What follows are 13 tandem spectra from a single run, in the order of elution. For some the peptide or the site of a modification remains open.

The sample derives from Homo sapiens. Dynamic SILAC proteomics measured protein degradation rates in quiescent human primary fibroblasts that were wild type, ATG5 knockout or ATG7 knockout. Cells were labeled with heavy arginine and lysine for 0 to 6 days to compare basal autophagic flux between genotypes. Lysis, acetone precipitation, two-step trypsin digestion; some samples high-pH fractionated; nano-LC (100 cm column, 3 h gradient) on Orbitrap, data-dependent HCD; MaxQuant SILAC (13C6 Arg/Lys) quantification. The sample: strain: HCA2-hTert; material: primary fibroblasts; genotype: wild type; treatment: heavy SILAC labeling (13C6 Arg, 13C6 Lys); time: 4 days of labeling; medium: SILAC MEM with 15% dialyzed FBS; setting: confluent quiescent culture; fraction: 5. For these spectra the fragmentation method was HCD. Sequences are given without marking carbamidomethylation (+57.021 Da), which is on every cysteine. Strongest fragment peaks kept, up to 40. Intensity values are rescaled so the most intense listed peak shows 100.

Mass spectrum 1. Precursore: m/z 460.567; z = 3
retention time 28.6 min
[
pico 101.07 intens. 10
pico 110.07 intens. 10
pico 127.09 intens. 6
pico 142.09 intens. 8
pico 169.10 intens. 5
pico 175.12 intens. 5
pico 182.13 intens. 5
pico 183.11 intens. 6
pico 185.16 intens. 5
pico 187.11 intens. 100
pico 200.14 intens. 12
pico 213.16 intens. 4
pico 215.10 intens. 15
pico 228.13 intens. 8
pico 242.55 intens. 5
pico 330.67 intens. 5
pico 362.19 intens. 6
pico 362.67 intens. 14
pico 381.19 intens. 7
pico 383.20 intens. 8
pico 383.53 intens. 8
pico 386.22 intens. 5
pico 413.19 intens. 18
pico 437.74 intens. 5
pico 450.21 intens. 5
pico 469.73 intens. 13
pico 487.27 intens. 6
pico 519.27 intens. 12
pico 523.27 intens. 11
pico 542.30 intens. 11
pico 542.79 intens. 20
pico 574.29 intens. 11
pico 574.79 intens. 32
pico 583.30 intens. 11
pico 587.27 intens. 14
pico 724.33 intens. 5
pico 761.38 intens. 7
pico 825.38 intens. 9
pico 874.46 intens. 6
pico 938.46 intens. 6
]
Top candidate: DVQVITHHM[Oxidation]QR
Reliability: 99%
Molecular formula: C57H94N20O18S
Protein: Actin-related protein 3 (ACTR3, P61158)
Fragment annotation:
187.11: a2
574.79: y9-NH3++
413.19: y6++
215.10: b2
587.27: y4
362.67: y5++
469.73: y7++
519.27: y8++
200.14: internal-VQ-CO
574.29: y9-H2O++
523.27: y4-CH4SO
583.30: y9++
110.07: Imm-H
101.07: Imm-Q
825.38: y6
228.13: internal-VQ
381.19: y6-CH4SO++
761.38: y6-CH4SO
487.27: y8-CH4SO++
938.46: y7
724.33: y5
450.21: y3
386.22: y3-CH4SO
437.74: y7-CH4SO++
175.12: y1
330.67: y5-CH4SO++
185.16: internal-VI-CO
213.16: internal-VI

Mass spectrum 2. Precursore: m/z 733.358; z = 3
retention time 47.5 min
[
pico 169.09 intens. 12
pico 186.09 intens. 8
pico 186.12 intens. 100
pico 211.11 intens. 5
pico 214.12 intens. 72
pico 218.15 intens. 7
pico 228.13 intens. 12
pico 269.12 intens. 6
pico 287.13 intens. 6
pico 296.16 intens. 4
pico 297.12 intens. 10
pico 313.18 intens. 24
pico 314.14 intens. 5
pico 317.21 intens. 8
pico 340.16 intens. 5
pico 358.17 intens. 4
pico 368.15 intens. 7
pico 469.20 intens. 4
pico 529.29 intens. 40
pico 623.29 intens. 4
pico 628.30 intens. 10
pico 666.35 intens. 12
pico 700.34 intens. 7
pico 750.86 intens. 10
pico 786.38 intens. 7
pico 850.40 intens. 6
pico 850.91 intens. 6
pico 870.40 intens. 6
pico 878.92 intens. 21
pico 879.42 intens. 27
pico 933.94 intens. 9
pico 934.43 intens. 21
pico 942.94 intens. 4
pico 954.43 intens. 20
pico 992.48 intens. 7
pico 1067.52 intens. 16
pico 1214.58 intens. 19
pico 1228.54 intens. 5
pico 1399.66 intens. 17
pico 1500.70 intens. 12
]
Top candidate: NVVQGGAATGQFLCQHPDVAK at M+1
Reliability: 90%
Molecular formula: C94H149N29O30S
Protein: 4-trimethylaminobutyraldehyde dehydrogenase (ALDH9A1, P49189)
Fragment annotation:
186.12: a2
214.12: b2
529.29: y5
879.42: y17++ M+1
313.18: b3
934.43: y18-NH3++
878.92: y17++
954.43: y8
1214.58: y10
1399.66: y12
1067.52: y9
666.35: y6
228.13: internal-VQ
1500.70: y13
750.86: y13++
933.94: y18-H2O++
186.09: internal-QG
317.21: y3
700.34: y12++
786.38: y14++
218.15: y2
992.48: y19++
850.40: y16++
269.12: internal-TGQ-H2O
287.13: internal-TGQ
870.40: y17-NH3++
314.14: internal-QGGA
358.17: internal-ATGQ
942.94: y18++
296.16: b3-NH3

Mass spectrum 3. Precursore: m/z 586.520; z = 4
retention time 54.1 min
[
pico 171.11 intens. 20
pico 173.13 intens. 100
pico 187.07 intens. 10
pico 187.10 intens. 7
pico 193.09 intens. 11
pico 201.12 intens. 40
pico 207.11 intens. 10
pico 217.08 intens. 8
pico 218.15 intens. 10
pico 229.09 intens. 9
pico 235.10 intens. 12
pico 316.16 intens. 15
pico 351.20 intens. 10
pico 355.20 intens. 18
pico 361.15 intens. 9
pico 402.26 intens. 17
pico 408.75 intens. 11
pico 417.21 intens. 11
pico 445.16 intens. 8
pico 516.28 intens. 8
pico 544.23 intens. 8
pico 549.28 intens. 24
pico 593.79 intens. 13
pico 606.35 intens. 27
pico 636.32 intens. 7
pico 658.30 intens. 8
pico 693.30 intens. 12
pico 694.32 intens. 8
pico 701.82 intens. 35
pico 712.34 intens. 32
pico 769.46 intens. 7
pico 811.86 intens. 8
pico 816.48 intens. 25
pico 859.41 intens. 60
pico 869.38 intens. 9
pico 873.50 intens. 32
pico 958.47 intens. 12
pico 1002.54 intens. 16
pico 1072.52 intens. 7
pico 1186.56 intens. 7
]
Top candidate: TVFSVADGYSENNVFYGHHAK at M+1
Reliability: 90%
Molecular formula: C106H148N28O33
Protein: WD repeat-containing protein 1 (WDR1, O75083)
Fragment annotation:
173.13: a2
859.41: y7
201.12: b2
701.82: y12++
712.34: y6
549.28: y5
171.11: internal-VA
355.20: y3
593.79: y10++
958.47: y8
235.10: internal-FS
693.30: y12-NH3++
417.21: b4-H2O
187.07: internal-AD
207.11: internal-FS-CO
218.15: y2
229.09: internal-NN
811.86: y14++
445.16: internal-SENN
658.30: y11++
217.08: internal-SE
1186.56: y10
187.10: internal-SV
1072.52: y9

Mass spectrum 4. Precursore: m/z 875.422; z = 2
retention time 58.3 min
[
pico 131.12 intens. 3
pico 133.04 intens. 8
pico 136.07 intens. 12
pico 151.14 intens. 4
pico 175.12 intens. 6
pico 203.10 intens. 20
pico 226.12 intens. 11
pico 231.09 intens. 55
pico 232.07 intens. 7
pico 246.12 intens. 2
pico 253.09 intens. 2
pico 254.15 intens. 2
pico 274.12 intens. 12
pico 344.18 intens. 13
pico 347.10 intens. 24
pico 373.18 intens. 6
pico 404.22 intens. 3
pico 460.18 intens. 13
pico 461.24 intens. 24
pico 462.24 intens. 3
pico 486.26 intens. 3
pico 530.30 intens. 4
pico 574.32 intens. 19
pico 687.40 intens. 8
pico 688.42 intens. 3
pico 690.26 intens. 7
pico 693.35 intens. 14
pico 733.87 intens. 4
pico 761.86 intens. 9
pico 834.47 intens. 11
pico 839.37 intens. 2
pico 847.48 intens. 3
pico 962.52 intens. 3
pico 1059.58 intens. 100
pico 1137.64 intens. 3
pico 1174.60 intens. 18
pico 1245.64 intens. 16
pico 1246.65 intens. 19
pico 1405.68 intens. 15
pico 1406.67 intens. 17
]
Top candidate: TEICADPQFIIGGATR at M+1
Reliability: 90%
Molecular formula: C75H121N21O25S
Protein: Calpain-2 catalytic subunit (CAPN2, P17655)
Fragment annotation:
1059.58: y10
231.09: b2
461.24: y5
347.10: internal-CAD
203.10: a2
574.32: y6
1246.65: y12 M+1
1174.60: y11
1406.67: y13 M+1
1245.64: y12
1405.68: y13
344.18: b3
460.18: internal-ICAD
274.12: internal-IC
834.47: y8
226.12: internal-PQ
133.04: Imm-C(cam)
687.40: y7
690.26: b6
232.07: internal-CA
373.18: internal-PQF
175.12: y1
530.30: y10++
962.52: y9
486.26: internal-PQFI
404.22: y4
246.12: internal-IC-CO

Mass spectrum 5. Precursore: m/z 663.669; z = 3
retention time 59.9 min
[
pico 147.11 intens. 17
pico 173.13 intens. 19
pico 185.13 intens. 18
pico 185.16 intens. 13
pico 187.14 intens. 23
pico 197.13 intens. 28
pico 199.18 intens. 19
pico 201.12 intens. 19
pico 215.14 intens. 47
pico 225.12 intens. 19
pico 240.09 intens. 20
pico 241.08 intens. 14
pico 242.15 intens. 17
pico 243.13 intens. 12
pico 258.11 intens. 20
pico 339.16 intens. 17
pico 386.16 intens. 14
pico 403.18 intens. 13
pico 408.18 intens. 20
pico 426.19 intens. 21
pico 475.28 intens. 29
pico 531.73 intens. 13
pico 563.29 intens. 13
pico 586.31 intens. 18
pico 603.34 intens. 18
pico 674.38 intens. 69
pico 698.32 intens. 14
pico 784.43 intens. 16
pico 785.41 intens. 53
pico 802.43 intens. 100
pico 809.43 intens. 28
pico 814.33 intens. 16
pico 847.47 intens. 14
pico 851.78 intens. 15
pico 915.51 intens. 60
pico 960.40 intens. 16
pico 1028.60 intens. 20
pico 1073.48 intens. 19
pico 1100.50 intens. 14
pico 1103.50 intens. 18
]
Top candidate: ELNSMQEQLIQAQNTLK at M+1
Reliability: 90%
Molecular formula: C83H142N24O30S
Protein: Early endosome antigen 1 (EEA1, Q15075)
Fragment annotation:
802.43: y7
674.38: y6
915.51: y8
785.41: y7-NH3
215.14: a2
475.28: y4
426.19: b4-H2O
1028.60: y9
258.11: internal-QE
240.09: internal-QE-H2O
1073.48: b9
225.12: b2-H2O
603.34: y5
586.31: y5-NH3
147.11: y1
242.15: internal-QL
339.16: b3-H2O
960.40: b8
784.43: y7-H2O
814.33: b7-H2O
386.16: internal-QEQ
243.13: b2

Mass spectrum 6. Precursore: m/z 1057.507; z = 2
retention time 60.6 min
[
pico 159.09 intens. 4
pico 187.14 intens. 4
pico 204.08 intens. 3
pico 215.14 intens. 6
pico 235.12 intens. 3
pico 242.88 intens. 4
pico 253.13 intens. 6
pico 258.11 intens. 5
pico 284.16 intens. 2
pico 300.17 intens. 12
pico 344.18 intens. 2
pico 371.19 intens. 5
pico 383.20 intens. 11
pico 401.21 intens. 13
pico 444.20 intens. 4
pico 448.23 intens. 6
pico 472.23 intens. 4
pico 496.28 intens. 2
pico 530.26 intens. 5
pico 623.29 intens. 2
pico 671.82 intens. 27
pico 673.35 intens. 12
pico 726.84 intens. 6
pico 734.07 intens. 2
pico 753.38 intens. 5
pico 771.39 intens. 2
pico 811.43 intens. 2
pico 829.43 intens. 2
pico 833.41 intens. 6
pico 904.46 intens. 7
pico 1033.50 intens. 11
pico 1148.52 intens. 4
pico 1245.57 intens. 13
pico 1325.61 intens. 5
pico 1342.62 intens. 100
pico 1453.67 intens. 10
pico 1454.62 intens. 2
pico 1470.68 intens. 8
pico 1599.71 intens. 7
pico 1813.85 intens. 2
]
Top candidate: IWTLEQPPDEAGSAAVCLR at M+1
Reliability: 90%
Molecular formula: C92H145N25O30S
Protein: Fascin (FSCN1, Q16658)
Fragment annotation:
1342.62: y13
671.82: y13++
1245.57: y12
401.21: b3
300.17: b2
1033.50: y10
383.20: b3-H2O
1453.67: y14-NH3
1470.68: y14
904.46: y9
1599.71: y15
448.23: y3
833.41: y8
215.14: internal-TL
726.84: y14-H2O++
258.11: internal-EQ
753.38: b6-H2O
1325.61: y13-NH3
371.19: internal-LEQ
1148.52: y11
472.23: internal-TLEQ
159.09: Imm-W
187.14: internal-TL-CO
344.18: internal-TLE
1813.85: y17
771.39: b6
496.28: b4-H2O
623.29: y12++

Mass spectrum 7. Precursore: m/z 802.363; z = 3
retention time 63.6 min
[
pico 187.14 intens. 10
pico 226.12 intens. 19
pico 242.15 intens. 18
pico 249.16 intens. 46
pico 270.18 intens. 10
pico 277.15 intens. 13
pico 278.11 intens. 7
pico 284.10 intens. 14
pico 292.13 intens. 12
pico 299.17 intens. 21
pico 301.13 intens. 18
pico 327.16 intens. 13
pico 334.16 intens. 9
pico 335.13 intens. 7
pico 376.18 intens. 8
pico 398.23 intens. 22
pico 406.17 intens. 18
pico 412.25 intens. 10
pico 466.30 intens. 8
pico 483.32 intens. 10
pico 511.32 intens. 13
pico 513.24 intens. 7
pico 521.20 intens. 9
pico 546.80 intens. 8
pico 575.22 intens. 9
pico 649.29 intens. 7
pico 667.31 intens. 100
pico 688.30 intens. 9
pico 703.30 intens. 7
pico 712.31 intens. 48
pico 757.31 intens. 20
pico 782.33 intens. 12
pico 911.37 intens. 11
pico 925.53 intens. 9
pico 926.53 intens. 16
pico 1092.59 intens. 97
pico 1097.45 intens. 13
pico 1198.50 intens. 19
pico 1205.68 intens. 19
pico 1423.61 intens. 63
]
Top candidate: YIWN[Deamidated]YGAIPQTWEDPGHNDK
Reliability: 50%
Close rivals: YIWNYGAIPQTWEDPGHNDK at M+1 40%
The extra dalton could be deamidation or an isotope peak.
Protein: Inorganic pyrophosphatase (PPA1, Q15181)
Fragment annotation (first sequence):
667.31: y6
1423.61: y12
712.31: y12++
249.16: a2
757.31: internal-PQTWED
1198.50: y10
226.12: internal-PQ
242.15: internal-GAI
1097.45: y9
327.16: internal-PQT
277.15: b2
782.33: y7
292.13: internal-YGA
911.37: y8
521.20: internal-PGHND
334.16: y6++
376.18: y3
703.30: y12-H2O++
513.24: y4

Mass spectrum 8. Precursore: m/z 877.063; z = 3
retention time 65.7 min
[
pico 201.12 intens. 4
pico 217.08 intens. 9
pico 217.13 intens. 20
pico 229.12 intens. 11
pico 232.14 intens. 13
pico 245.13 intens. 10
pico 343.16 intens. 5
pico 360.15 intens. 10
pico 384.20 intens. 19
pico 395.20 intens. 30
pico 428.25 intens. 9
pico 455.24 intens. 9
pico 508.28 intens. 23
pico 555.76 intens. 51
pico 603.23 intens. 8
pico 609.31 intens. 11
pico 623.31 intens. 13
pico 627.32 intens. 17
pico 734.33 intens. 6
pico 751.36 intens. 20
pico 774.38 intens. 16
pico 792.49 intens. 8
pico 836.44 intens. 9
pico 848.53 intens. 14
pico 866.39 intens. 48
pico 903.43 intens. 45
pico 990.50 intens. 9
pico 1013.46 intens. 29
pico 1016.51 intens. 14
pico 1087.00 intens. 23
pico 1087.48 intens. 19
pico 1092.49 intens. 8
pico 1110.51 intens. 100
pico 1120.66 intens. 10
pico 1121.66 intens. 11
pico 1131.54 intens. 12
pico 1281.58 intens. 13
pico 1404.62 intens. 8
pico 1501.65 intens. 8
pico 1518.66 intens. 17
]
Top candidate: VFHATAFELDTDGNPFDQDIYGR at M+1
Reliability: 85%
Molecular formula: C118H166N30O39
Protein: Serpin H1 (SERPINH1, P50454)
Fragment annotation:
1110.51: y9
555.76: y9++
866.39: y7
903.43: b8
395.20: y3
1013.46: y8
508.28: y4
217.13: internal-PF-CO
751.36: y6
1087.48: y19++
384.20: b3
627.32: b6
1518.66: b14
774.38: b7
1016.51: b9
232.14: y2
1281.58: y11
623.31: y5
1131.54: b10
609.31: b6-H2O
229.12: internal-LD
245.13: internal-PF
360.15: internal-PFD
217.08: internal-DT
455.24: b4
1404.62: b13
1501.65: b14-NH3
1092.49: y9-H2O
603.23: internal-PFDQD
734.33: y6-NH3
201.12: internal-LD-CO

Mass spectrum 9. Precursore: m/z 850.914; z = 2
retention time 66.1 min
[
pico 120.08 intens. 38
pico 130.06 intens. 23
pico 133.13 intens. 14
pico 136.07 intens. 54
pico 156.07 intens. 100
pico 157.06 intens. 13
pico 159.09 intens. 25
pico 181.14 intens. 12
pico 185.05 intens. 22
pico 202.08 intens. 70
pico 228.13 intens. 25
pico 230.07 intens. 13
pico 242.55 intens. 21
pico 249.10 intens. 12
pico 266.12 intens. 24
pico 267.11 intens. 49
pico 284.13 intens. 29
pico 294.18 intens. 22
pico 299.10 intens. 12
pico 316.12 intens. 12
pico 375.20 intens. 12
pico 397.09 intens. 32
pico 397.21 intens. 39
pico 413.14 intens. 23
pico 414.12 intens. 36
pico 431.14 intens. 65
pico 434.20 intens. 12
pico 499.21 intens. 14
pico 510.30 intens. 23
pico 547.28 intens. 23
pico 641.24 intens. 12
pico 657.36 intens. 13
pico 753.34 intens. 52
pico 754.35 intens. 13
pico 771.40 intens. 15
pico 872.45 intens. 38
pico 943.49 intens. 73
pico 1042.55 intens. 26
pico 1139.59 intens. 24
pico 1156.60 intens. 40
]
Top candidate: SNNDLNVATNFLLQH at M+1
Reliability: 90%
Molecular formula: C73H114N22O25
Protein: Ubiquitin-associated domain-containing protein 2 (UBAC2, Q8NBM4)
Fragment annotation:
156.07: y1
943.49: y8
202.08: b2
431.14: b4
267.11: y2-NH3
1156.60: y10
397.21: y3
120.08: Imm-F
872.45: y7
414.12: b4-NH3
284.13: y2
1042.55: y9
228.13: internal-LN
266.12: y2-H2O
510.30: y4
413.14: b4-H2O
185.05: b2-NH3
771.40: y6
230.07: internal-ND
657.36: y5
434.20: internal-ATNF
316.12: b3
641.24: b6-NH3
375.20: internal-NFL
299.10: b3-NH3

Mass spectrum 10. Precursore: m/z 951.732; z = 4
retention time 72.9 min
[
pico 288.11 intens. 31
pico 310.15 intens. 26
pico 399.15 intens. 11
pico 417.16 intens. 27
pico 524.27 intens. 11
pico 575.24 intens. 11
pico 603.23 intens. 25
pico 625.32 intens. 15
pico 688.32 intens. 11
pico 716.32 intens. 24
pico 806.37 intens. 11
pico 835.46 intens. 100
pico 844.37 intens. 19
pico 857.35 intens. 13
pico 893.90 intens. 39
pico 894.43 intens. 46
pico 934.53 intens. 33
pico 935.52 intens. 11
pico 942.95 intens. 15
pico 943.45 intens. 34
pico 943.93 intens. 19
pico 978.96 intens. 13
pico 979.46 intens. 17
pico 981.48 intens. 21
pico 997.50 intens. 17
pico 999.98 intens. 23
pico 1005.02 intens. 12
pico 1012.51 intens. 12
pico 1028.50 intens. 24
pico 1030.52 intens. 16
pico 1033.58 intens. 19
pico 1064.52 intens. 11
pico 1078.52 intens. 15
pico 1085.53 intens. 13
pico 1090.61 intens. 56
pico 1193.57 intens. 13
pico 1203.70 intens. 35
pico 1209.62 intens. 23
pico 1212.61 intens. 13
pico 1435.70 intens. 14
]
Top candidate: TGEEWLVTVQDTEAHVPDVHEEVLGVVPITTLGPH
Reliability: 90%
Molecular formula: C170H263N43O56
Protein: Major vault protein (MVP, Q14764)
Fragment annotation:
835.46: y8
1090.61: y11
1203.70: y12
934.53: y9
288.11: b3
417.16: b4
310.15: y3
603.23: b5
716.32: b6
1033.58: y10
997.50: b9-H2O
625.32: y6
1435.70: b26++
1005.02: y19++
688.32: a6
575.24: a5
524.27: y5
399.15: b4-H2O

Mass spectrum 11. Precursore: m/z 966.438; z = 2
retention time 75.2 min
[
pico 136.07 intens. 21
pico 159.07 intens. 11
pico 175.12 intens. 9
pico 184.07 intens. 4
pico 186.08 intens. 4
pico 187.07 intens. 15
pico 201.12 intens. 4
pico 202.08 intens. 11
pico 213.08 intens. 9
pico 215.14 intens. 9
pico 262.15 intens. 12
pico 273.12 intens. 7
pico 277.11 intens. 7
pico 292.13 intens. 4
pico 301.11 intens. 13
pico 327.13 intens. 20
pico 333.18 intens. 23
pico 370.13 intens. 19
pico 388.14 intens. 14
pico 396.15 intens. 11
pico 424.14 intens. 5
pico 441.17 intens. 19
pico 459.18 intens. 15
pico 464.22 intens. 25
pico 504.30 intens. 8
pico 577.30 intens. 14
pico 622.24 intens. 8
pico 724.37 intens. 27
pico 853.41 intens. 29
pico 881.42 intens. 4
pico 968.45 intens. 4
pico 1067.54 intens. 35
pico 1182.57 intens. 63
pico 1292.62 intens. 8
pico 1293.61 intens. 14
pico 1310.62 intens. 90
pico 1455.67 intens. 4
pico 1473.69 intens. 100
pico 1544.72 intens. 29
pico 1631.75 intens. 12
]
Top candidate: DANSAYQDTLEFLMASR
Reliability: 99%
Molecular formula: C82H126N22O30S
Protein: FERM, ARHGEF and pleckstrin domain-containing protein 1 (FARP1, Q9Y4F1)
Fragment annotation:
1473.69: y12
1310.62: y11
1182.57: y10
1067.54: y9
853.41: y7
1544.72: y13
724.37: y6
464.22: y4
333.18: y3
136.07: Imm-Y
370.13: b4-H2O
441.17: b5-H2O
187.07: b2
459.18: b5
388.14: b4
1293.61: y11-NH3
577.30: y5
301.11: b3
262.15: y2
1631.75: y14
202.08: internal-NS
159.07: a2
215.14: internal-TL
175.12: y1
622.24: b6
1292.62: y11-H2O
273.12: a3
277.11: internal-EF
292.13: internal-YQ
1455.67: y12-H2O
184.07: internal-NS-H2O
186.08: internal-AN

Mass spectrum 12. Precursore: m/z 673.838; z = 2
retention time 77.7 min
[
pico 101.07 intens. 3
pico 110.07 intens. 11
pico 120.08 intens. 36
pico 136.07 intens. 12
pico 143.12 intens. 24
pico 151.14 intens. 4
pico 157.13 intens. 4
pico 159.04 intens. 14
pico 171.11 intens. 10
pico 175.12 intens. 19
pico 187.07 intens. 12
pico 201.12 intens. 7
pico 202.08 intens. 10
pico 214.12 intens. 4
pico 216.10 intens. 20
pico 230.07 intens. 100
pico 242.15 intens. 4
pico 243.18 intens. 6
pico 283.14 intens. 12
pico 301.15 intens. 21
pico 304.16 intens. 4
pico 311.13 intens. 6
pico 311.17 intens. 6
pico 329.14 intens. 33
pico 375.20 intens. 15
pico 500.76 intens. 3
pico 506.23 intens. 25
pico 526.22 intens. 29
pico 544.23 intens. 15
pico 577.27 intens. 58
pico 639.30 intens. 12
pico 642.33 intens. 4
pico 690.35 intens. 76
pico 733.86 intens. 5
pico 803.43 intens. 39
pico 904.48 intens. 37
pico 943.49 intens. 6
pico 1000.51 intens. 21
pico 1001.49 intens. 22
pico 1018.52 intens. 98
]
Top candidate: [Carbamyl]-DAVNTLLAMAER
Reliability: 99%
Molecular formula: C55H95N17O20S
Protein: Myoferlin (MYOF, Q9NZM1)
Fragment annotation:
230.07: b2
1018.52: y9
690.35: y6
577.27: y5
803.43: y7
904.48: y8
329.14: b3
526.22: b5-H2O
506.23: y4
143.12: internal-AV-CO
1001.49: y9-NH3
1000.51: y9-H2O
301.15: a3
216.10: internal-NT
175.12: y1
544.23: b5
375.20: y3
159.04: b1
639.30: b6-H2O
171.11: internal-AV
202.08: a2
311.13: b3-H2O
304.16: y2
214.12: internal-VN
500.76: y9-H2O++

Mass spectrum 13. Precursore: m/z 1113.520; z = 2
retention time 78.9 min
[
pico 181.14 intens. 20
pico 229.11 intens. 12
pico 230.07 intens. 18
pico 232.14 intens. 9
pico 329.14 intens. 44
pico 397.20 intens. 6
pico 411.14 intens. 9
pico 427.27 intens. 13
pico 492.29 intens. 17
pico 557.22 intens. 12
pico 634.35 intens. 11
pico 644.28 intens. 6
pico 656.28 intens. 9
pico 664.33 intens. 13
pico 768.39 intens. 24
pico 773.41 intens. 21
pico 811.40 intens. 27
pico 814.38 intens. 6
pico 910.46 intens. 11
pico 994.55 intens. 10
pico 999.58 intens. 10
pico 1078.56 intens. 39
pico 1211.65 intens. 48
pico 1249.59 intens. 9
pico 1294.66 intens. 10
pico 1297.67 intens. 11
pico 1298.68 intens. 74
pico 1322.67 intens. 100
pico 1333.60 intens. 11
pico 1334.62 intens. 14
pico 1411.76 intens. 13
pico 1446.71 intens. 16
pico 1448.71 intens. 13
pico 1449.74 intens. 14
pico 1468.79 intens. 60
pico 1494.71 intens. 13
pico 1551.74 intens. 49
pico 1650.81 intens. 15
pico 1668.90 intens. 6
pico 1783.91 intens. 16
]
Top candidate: EESTQVGGDPFPAVFGDFLGR at M+1
Reliability: 90%
Molecular formula: C100H145N25O33
Protein: Filamin-C (FLNC, Q14315)
Fragment annotation:
1322.67: y12
1551.74: y15
329.14: internal-VGGD
1078.56: y10
811.40: y7
230.07: internal-GGD
492.29: y4
1650.81: y16
1494.71: y14
664.33: y6
557.22: b5-H2O
910.46: y8
656.28: b6-H2O
232.14: y2